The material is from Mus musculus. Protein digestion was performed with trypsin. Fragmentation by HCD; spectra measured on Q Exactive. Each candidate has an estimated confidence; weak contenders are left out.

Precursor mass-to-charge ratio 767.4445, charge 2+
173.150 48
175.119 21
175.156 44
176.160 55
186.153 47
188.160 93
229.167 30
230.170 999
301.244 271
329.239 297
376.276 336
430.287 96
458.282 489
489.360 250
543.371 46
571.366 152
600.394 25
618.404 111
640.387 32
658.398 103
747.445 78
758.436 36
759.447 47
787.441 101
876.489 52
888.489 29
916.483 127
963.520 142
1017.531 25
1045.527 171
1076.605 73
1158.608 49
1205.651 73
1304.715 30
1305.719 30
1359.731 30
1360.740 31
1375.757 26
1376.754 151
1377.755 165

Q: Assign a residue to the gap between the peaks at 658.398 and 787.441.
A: The gap is 129.043, which matches glutamate (E), residue mass 129.043.

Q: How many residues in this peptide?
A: Residue count: 9.

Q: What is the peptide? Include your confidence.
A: [+229.1629]-VELSEEELK[+229.1629] (prob. 99%)

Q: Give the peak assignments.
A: {"230.17": "intact tag", "458.28": "b2", "376.28": "y1", "329.24": "b1", "301.24": "a1", "489.36": "y2", "1045.53": "b7", "571.37": "b3", "963.52": "y6", "916.48": "b6", "618.40": "y3", "658.40": "b4", "787.44": "b5", "430.29": "a2", "747.45": "y4", "1076.61": "y7", "1205.65": "y8", "876.49": "y5", "1158.61": "b8", "759.45": "a5", "543.37": "a3", "758.44": "p-H2O++", "640.39": "b4-H2O", "888.49": "a6", "600.39": "y3-H2O", "1017.53": "a7"}